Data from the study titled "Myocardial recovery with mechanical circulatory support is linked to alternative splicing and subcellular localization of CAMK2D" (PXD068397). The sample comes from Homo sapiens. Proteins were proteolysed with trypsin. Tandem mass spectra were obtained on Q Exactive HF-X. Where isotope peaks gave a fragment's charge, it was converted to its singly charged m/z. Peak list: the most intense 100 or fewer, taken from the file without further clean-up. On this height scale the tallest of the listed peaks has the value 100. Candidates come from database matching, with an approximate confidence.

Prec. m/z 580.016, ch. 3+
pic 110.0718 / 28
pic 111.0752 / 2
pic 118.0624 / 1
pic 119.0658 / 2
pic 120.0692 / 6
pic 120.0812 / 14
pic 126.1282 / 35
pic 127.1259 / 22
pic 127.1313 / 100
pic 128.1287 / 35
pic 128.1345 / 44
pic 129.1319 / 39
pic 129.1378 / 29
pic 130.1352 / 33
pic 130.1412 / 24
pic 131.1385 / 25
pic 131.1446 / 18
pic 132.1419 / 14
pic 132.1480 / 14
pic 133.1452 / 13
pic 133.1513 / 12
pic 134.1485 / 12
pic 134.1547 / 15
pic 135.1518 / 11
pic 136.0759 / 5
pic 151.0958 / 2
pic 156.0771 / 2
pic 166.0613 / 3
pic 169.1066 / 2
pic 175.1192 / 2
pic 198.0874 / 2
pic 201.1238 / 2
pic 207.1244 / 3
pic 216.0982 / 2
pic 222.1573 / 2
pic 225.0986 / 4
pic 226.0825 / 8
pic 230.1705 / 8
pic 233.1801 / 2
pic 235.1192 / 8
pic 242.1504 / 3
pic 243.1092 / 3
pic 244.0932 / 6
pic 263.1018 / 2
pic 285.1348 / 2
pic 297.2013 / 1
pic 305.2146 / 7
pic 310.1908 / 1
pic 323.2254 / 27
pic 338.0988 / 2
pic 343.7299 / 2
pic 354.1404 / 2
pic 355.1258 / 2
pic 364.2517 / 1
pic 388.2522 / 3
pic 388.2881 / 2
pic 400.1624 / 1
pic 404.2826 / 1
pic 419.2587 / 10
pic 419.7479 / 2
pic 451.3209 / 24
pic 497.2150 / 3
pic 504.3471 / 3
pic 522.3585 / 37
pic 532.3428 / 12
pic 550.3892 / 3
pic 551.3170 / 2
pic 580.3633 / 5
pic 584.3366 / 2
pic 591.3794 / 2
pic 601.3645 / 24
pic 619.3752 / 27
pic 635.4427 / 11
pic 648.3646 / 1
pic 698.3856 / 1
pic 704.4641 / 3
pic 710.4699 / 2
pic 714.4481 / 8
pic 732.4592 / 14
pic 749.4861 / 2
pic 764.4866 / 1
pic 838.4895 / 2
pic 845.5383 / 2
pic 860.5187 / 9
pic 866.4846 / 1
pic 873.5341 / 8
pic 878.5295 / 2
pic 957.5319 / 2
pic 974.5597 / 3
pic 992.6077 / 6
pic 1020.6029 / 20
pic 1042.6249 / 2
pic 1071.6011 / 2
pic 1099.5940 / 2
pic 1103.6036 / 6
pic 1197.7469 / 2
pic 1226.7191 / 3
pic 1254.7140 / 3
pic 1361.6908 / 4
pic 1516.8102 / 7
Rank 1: [TMTpro]-NLSLQNEIAK[TMTpro]
Reliability: secure
Modified residues: a TMTpro tag on the N-terminus and a TMTpro tag on K10; Theoretical neutral mass: 1737.0282 Da; Backbone bonds with an ion: 9 of 9; Protein's organism: Homo sapiens; Order taken from the database: none
Annotation: 126.1282 [tag reporter] | 127.1259 [tag reporter] | 127.1313 [tag reporter] | 128.1287 [tag reporter] | 128.1345 [tag reporter] | 129.1319 [tag reporter] | 129.1378 [tag reporter] | 130.1352 [tag reporter] | 130.1412 [tag reporter] | 131.1385 [tag reporter] | 131.1446 [tag reporter] | 132.1419 [tag reporter] | 132.1480 [tag reporter] | 133.1452 [tag reporter] | 133.1513 [tag reporter] | 134.1485 [tag reporter] | 134.1547 [tag reporter] | 135.1518 [tag reporter] | 201.1238 [internal LS] | 216.0982 [internal NE-CO] | 226.0825 [internal NE-H2O] | 242.1504 [internal LQ] | 243.1092 [internal QN] | 244.0932 [internal NE] | 305.2146 [whole tag] | 419.2587 [b1] | 451.3209 [y1] | 504.3471 [a2] | 522.3585 [y2] | 532.3428 [b2] | 591.3794 [a3] | 601.3645 [b3-H2O] | 619.3752 [b3] | 635.4427 [y3] | 704.4641 [a4] | 714.4481 [b4-H2O] | 732.4592 [b4] | 764.4866 [y4] | 860.5187 [b5] | 878.5295 [y5] | 957.5319 [b6-NH3] | 974.5597 [b6] | 1103.6036 [b7]